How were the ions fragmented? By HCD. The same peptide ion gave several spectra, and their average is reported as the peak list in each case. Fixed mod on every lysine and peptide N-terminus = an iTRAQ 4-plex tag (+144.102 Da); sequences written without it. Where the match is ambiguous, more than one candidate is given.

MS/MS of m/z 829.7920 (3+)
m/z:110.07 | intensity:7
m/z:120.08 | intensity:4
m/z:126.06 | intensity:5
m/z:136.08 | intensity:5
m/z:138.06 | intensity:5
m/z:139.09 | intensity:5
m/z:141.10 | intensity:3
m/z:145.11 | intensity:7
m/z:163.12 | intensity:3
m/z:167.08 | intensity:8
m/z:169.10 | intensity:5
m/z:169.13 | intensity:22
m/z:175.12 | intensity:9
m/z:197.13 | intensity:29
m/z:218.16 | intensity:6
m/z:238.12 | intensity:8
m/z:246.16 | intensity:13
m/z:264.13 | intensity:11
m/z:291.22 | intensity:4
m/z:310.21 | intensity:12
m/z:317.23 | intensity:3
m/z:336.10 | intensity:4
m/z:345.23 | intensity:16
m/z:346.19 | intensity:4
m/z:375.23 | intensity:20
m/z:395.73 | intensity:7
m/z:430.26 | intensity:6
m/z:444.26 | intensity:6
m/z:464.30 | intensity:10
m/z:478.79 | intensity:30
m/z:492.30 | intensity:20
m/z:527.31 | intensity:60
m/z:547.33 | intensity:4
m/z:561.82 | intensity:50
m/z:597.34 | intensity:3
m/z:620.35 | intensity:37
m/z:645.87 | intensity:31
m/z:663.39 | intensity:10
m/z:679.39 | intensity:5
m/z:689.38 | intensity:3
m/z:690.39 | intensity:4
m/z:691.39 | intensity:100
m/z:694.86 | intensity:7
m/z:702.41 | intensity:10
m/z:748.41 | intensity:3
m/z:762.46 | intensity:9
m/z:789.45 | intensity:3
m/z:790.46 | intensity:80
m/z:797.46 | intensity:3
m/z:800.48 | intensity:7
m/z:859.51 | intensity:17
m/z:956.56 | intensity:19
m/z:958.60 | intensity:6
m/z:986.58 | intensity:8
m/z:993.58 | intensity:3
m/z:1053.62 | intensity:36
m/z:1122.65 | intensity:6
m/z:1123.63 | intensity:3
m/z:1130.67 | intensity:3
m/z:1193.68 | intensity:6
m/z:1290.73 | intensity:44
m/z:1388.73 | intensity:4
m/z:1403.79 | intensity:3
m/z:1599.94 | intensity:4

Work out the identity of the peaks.
175.12 -> y1, 375.23 -> y3, 762.46 -> y5, 859.51 -> y6, 430.26 -> y6(2+), 956.56 -> y7, 478.79 -> y7(2+), 1053.62 -> y8, 527.31 -> y8(2+), 694.86 -> y11(2+), 246.16 -> b1, 345.23 -> b2, 492.30 -> b3, 620.35 -> b5, 691.39 -> b6, 790.46 -> b7, 986.58 -> b9, 1122.65 -> y9-H3PO4, 561.82 -> y9-H3PO4(2+), 1193.68 -> y10-H3PO4, 597.34 -> y10-H3PO4(2+), 1290.73 -> y11-H3PO4, 645.87 -> y11-H3PO4(2+), 702.41 -> y12-H3PO4(2+), 1599.94 -> y14-H3PO4, 800.48 -> y14-H3PO4(2+), 218.16 -> a1, 317.23 -> a2, 464.30 -> a3, 663.39 -> a6, 958.60 -> a9, 141.10 -> internal PA-CO, 169.10 -> internal PA, 169.13 -> internal VP-CO, 197.13 -> internal VP, 310.21 -> internal PVL, 336.10 -> internal PAS(+79.97), 679.39 -> internal PPPKD, 120.08 -> Imm-F, 145.11 -> cleaved tag, 1123.63 -> y9-H3PO4 13C

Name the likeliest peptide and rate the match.
TVFAGAVPVLPAS(+79.97)PPPKDSLR (99%)

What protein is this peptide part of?
Epidermal growth factor receptor substrate 15-like 1 (Eps15l1, Q60902), residues 217 to 237.